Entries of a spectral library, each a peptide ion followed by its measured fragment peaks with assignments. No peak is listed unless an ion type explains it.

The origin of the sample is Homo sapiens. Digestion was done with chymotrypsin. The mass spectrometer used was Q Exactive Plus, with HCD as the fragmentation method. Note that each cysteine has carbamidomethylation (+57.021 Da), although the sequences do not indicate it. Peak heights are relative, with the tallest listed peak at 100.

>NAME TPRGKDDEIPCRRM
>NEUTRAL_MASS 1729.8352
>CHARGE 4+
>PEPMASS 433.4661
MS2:
328.179; 8 b6(2+)
351.661; 11 y5-17(2+)
360.175; 35 y5(2+)
385.694; 8 b7(2+)
408.203; 33 y6-17(2+)
416.717; 43 y6(2+)
428.963; 23 p-18(4+)
429.211; 21 p-17(4+)
439.277; 17 int PRGK
472.232; 6 y7-18(2+)
481.238; 55 y7(2+)
511.584; 10 y12(3+)
538.751; 43 y8(2+)
543.935; 100 y13(3+)
554.308; 7 int PRGKD
596.265; 31 y9(2+)
669.332; 8 int PRGKDD
702.317; 22 y5-17
$$$$
Certainty: 0.99